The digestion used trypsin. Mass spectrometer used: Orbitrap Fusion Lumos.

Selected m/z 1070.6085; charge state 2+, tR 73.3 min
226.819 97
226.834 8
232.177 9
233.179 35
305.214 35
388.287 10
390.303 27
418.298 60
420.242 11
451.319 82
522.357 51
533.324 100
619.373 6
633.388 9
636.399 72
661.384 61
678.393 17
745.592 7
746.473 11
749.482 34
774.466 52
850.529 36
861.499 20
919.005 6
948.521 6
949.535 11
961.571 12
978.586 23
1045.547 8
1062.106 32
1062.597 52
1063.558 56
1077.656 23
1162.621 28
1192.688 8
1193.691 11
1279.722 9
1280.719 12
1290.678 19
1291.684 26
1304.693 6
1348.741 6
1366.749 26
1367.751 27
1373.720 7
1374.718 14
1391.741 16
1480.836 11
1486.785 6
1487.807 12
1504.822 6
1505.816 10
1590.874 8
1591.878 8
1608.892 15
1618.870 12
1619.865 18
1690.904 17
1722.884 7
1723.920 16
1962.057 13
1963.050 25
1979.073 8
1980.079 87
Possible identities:
* (tmtpro)-IDQLSSDVQTLNAK(tmtpro) | confident, 99%
Modifications: a TMTpro tag on the N-terminus and a TMTpro tag on K14 | Elemental formula: C80[13C]14H160N20[15N]4O31 | Monoisotopic mass: 2139.2032 Da | Share of listed intensity explained: 66% | Bonds covered: 13 of 13
Ion assignments:
226.819 97 ?
226.834 8 ?
232.177 9 ?
233.179 35 ?
305.214 35 whole tag
388.287 10 ?
390.303 27 a1
418.298 60 b1
420.242 11 ?
451.319 82 y1
522.357 51 y2
533.324 100 b2
619.373 6 y3-NH3
633.388 9 a3
636.399 72 y3
661.384 61 b3
678.393 17 ?
745.592 7 ?
746.473 11 a4
749.482 34 y4
774.466 52 b4
850.529 36 y5
861.499 20 b5
919.005 6 ?
948.521 6 ?
949.535 11 ?
961.571 12 y6-NH3
978.586 23 y6
1045.547 8 b7-H2O
1062.106 32 ?
1062.597 52 ?
1063.558 56 b7
1077.656 23 y7
1162.621 28 b8
1192.688 8 y8
1193.691 11 y8+i
1279.722 9 y9
1280.719 12 y9+i
1290.678 19 b9
1291.684 26 b9+i
1304.693 6 ?
1348.741 6 y10-H2O
1366.749 26 y10
1367.751 27 y10+i
1373.720 7 b10-H2O
1374.718 14 ?
1391.741 16 b10
1480.836 11 ?
1486.785 6 ?
1487.807 12 ?
1504.822 6 b11
1505.816 10 b11+i
1590.874 8 y12-NH3
1591.878 8 y12-NH3+i
1608.892 15 ?
1618.870 12 b12
1619.865 18 b12+i
1690.904 17 ?
1722.884 7 ?
1723.920 16 ?
1962.057 13 ?
1963.050 25 ?
1979.073 8 ?
1980.079 87 ?